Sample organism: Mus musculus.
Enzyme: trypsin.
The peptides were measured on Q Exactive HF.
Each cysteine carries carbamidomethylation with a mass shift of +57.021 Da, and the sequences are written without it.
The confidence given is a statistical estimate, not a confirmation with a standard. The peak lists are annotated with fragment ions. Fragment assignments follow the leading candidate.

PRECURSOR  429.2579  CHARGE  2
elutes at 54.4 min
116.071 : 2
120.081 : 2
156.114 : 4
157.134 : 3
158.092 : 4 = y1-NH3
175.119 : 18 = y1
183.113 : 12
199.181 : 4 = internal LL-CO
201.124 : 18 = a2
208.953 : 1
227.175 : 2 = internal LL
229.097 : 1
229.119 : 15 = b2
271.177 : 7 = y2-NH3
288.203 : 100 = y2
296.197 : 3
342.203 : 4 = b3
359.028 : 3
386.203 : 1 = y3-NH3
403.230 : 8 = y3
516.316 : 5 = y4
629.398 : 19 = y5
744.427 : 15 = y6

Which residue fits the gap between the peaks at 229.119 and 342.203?
Delta = 113.084; match: leucine or isoleucine (L/I) (residue mass 113.084).

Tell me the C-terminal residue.
Residue: arginine (R).

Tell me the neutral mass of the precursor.
The calculation (m/z − 1.00728) × 2 returns 856.501 Da.

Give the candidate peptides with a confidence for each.
LDLLDIR [0.98]

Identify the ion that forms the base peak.
At m/z 288.203: y2, corresponding to the last 2 residues (IR), charge 1+.

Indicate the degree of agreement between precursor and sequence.
Error in ppm: -0.7 (calculated m/z 429.2582).